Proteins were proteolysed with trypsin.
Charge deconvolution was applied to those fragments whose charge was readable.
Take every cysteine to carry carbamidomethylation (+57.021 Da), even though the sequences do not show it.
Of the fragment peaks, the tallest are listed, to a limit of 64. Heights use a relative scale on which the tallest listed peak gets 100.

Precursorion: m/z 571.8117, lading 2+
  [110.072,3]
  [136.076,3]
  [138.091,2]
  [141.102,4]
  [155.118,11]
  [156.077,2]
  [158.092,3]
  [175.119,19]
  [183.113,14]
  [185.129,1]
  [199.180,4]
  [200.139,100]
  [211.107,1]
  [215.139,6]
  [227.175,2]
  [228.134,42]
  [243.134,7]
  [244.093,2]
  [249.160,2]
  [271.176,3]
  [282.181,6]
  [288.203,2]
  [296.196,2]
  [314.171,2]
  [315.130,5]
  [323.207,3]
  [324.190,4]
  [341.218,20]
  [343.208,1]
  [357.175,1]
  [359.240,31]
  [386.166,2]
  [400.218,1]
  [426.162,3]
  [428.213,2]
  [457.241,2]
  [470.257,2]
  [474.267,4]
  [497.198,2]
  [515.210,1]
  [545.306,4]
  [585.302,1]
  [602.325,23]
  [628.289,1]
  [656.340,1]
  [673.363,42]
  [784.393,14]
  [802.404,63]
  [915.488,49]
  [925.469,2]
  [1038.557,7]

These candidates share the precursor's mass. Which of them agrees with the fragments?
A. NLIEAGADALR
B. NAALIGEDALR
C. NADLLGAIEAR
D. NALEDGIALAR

The answer is A. Matched fragment ions of the b and y series: 12 for A, 5 for B, 1 for C and 4 for D.

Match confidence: very strong, 99%
Fragment matches: 200.139 (a2); 802.404 (y8); 915.488 (y9); 228.134 (b2); 673.363 (y7); 359.240 (y3); 602.325 (y6); 341.218 (b3); 175.119 (y1); 243.134 (int(IE)); 215.139 (int(IE-CO)); 315.130 (int(AGAD)); 474.267 (y4); 324.190 (b3-NH3); 199.180 (int(LI-CO)); 545.306 (y5); 323.207 (b3-H2O); 271.176 (y2-NH3); 158.092 (y1-NH3); 244.093 (int(GAD)); 288.203 (y2); 457.241 (y4-NH3); 470.257 (b4); 227.175 (int(LI)); 314.171 (int(IEA)); 585.302 (y6-NH3); 656.340 (y7-NH3); 211.107 (b2-NH3); 185.129 (int(AL))